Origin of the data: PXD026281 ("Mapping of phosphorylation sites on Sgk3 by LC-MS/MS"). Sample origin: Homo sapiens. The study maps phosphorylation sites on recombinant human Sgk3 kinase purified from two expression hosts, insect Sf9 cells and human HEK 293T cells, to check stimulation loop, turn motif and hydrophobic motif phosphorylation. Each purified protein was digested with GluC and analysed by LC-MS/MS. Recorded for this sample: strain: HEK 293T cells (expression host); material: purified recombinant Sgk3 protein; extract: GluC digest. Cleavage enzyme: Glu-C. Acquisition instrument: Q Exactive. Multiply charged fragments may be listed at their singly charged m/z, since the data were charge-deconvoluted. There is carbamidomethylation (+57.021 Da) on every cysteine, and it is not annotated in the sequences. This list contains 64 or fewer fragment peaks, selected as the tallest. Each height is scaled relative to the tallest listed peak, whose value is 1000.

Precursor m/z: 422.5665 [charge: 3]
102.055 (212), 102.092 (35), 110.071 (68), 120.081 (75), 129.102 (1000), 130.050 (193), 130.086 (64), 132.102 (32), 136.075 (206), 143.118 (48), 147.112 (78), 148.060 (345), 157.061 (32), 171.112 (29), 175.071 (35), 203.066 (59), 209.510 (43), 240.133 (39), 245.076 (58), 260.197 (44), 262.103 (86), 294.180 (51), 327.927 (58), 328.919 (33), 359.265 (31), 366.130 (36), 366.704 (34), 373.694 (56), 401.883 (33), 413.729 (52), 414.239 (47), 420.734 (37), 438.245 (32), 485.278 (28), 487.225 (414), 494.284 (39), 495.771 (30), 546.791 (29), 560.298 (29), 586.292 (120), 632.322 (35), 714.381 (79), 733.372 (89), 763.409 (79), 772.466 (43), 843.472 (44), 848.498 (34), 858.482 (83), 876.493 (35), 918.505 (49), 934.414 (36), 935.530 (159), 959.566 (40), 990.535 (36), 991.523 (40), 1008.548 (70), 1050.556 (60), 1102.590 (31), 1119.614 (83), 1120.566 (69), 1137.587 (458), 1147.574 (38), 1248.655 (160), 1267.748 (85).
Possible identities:
1. KSDYIRKINE | 0.99
Theoretical neutral mass: 1264.6776 Da
Precursor error: +0.1 ppm
Share of listed intensity explained: 36%
Bonds covered: 7 of 9
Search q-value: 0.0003
Order taken from the database: I5-R6, K7-I8
Fragment ions:
102.055 (212) [imm. E], 102.092 (35) [n/a], 110.071 (68) [n/a], 120.081 (75) [n/a], 129.102 (1000) [n/a], 130.050 (193) [y1-H2O], 130.086 (64) [n/a], 132.102 (32) [n/a], 136.075 (206) [imm. Y], 143.118 (48) [n/a], 147.112 (78) [n/a], 148.060 (345) [y1], 157.061 (32) [n/a], 171.112 (29) [n/a], 175.071 (35) [n/a], 203.066 (59) [n/a], 209.510 (43) [n/a], 240.133 (39) [n/a], 245.076 (58) [y2-NH3], 260.197 (44) [n/a], 262.103 (86) [y2], 294.180 (51) [n/a], 327.927 (58) [n/a], 328.919 (33) [n/a], 359.265 (31) [n/a], 366.130 (36) [internal SDY], 366.704 (34) [n/a], 373.694 (56) [b6-NH3^2+], 401.883 (33) [n/a], 413.729 (52) [n/a], 414.239 (47) [n/a], 420.734 (37) [n/a], 438.245 (32) [n/a], 485.278 (28) [n/a], 487.225 (414) [n/a], 494.284 (39) [b8-NH3^2+], 495.771 (30) [n/a], 546.791 (29) [n/a], 560.298 (29) [n/a], 586.292 (120) [n/a], 632.322 (35) [n/a], 714.381 (79) [n/a], 733.372 (89) [n/a], 763.409 (79) [b6], 772.466 (43) [y6], 843.472 (44) [n/a], 848.498 (34) [n/a], 858.482 (83) [n/a], 876.493 (35) [n/a], 918.505 (49) [y7-NH3], 934.414 (36) [n/a], 935.530 (159) [y7], 959.566 (40) [n/a], 990.535 (36) [n/a], 991.523 (40) [n/a], 1008.548 (70) [n/a], 1050.556 (60) [y8], 1102.590 (31) [n/a], 1119.614 (83) [n/a], 1120.566 (69) [y9-NH3], 1137.587 (458) [y9], 1147.574 (38) [n/a], 1248.655 (160) [n/a], 1267.748 (85) [n/a].